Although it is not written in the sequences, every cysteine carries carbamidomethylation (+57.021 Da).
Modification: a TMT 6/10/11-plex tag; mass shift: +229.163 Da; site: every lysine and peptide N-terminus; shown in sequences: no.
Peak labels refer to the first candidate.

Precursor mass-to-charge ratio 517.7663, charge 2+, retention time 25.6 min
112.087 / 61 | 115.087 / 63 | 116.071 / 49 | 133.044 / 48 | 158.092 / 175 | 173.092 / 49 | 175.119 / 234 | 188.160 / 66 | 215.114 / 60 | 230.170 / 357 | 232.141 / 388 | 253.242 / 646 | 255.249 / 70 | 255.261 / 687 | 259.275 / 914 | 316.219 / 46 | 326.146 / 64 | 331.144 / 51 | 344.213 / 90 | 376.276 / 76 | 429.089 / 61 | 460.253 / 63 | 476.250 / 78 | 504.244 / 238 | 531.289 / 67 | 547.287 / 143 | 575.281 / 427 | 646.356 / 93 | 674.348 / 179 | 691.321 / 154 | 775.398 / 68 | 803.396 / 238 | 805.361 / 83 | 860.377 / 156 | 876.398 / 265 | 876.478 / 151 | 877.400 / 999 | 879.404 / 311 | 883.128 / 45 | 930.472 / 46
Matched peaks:
| m/z | ion |
|---|---|
| 175.119 | y1 +R |
| 232.141 | y2 +G |
| 460.253 | y4 +VE |
| 531.289 | y5 +A |
| 691.321 | y6 +C |
| 344.213 | b1 +N |
| 504.244 | b2 +C |
| 575.281 | b3 +A |
| 674.348 | b4 +V |
| 803.396 | b5 +E |
| 158.092 | y1-NH3 |
| 215.114 | y2-NH3 |
| 316.219 | a1 |
| 476.250 | a2 |
| 547.287 | a3 |
| 646.356 | a4 |
| 775.398 | a5 |
| 331.144 | int. CAV |
| 112.087 | R-NH3 immonium |
| 133.044 | C(cam) immonium |
| 230.170 | whole tag |
Suggested sequence: NCAVEGR [0.99]
Modified residues: only the fixed ones
Calculated mass: 1033.5178 Da
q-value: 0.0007
Organism: Mytilus galloprovincialis
Neutral mass: 1033.518 Da
Order not fixed by the main ion series: none

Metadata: Sample: Mytilus galloprovincialis. The sample: run type: fraction series; material: gills; mixed conditions: control, solvent control (acetone) and TDCPP 10 µg/L at 7 and 28 days; extract: high pH reversed-phase peptide fraction; fraction: fraction 1. Proteolysis was carried out with trypsin. Mass spectrometer: LTQ Orbitrap Elite.